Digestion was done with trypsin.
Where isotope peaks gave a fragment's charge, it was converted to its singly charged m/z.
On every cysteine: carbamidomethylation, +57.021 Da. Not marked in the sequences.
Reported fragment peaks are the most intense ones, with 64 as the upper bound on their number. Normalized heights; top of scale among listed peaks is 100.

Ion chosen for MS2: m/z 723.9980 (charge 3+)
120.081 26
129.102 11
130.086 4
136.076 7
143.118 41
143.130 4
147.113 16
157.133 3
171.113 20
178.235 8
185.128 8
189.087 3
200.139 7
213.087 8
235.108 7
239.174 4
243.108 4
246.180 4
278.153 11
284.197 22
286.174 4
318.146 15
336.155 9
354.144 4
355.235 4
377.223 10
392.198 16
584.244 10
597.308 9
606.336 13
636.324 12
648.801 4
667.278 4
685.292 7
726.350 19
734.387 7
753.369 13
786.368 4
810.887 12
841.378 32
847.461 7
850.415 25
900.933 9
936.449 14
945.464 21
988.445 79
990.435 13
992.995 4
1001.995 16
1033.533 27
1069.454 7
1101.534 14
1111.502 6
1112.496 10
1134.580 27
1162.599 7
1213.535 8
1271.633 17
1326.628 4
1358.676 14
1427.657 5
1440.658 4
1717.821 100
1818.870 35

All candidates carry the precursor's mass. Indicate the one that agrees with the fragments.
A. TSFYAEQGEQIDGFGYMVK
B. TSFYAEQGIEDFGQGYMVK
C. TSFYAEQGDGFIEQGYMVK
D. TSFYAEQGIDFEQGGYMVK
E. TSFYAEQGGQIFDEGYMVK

E, that is, TSFYAEQGGQIFDEGYMVK.

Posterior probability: 0.99
Peak labels:
120.081	F immonium
129.102	y1-H2O
130.086	y1-NH3
136.076	Y immonium
147.113	y1
189.087	b2
243.108	internal QGG
246.180	y2
318.146	b3-H2O
336.155	b3
377.223	y3
597.308	y5
726.350	y6
841.378	y7
988.445	y8
1069.454	b10
1101.534	y9